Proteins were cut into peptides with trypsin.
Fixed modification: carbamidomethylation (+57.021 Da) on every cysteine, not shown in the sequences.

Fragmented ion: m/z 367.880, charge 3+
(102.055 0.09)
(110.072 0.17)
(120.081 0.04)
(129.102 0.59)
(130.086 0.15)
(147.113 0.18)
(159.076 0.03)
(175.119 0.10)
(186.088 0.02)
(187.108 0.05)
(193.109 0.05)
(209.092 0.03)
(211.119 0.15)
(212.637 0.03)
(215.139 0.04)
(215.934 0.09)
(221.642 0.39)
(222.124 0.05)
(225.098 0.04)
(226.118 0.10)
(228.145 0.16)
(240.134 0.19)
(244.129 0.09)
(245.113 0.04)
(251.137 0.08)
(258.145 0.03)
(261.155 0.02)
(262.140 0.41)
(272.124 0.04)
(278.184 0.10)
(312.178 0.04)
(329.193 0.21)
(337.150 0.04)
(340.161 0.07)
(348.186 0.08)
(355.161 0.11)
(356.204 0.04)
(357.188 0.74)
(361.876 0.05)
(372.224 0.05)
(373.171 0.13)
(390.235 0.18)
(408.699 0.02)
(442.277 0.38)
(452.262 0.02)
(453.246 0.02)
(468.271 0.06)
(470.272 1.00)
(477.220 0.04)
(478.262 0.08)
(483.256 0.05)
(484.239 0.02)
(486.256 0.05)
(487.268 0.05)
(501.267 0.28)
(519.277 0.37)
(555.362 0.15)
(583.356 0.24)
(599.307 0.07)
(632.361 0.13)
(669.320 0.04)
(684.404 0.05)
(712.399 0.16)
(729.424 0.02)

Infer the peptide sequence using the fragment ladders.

Given a precursor m/z of 367.880 and a charge of 3+, the neutral mass equals 1100.618 Da.

y series, read from the C-terminus, beginning at water plus a proton (19.018):
y1 147.113: +128.095 = K
y2 262.140: +115.027 = D
y3 390.235: +128.095 = K
y4 519.277: +129.042 = E
y5 632.361: +113.084 = L/I
Between the last y ion and the whole peptide (MH+): 469.26 = a gap, not read here

b ladder as read from the N-terminus, with a proton (1.007) as the base:
b2 228.145: +227.138 = maybe A + R, or L/I + N, or Q + V; order not shown
b3 357.188: +129.043 = E
b4 470.272: +113.084 = L/I
b5 583.356: +113.084 = L/I
b6 712.399: +129.043 = E
Last b -> MH+ - H2O (whole peptide): 371.22 = a gap, not read here

The steps fix [227.138 Da]ELLEKDK, where a mass stands for residues that they leave open. Read L as L or I.

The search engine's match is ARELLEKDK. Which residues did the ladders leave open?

227.138 = AR (calculated 227.138)
Calculated mass 1100.619 Da; observed 1100.618 Da.

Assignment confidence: 0.99
Fragment assignments: b(4) = 470.272; b(3) = 357.188; y(1)-H2O = 129.102; y(2) = 262.140; a(4) = 442.277; y(4) = 519.277; y(4)-H2O = 501.267; b(5) = 583.356; a(3) = 329.193; int EK-H2O = 240.134; y(1) = 147.113; y(3) = 390.235; b(2) = 228.145; b(6) = 712.399; y(1)-NH3 = 130.086; a(5) = 555.362; b(2)-NH3 = 211.119; y(5) = 632.361; int EKD = 373.171; int EKD-H2O = 355.161; y(2)-H2O = 244.129; imm. E = 102.055; b(6)-NH3++ = 348.186; b(8)++ = 478.262; y(4)-H2O++ = 251.137; b(3)-NH3 = 340.161; y(3)-H2O = 372.224; precursor-H2O+++ = 361.876; a(6) = 684.404; int LEKD = 486.256; y(3)-NH3++ = 187.108; y(2)-NH3 = 245.113; int EK = 258.145; b(4)-NH3 = 453.246; b(4)-H2O = 452.262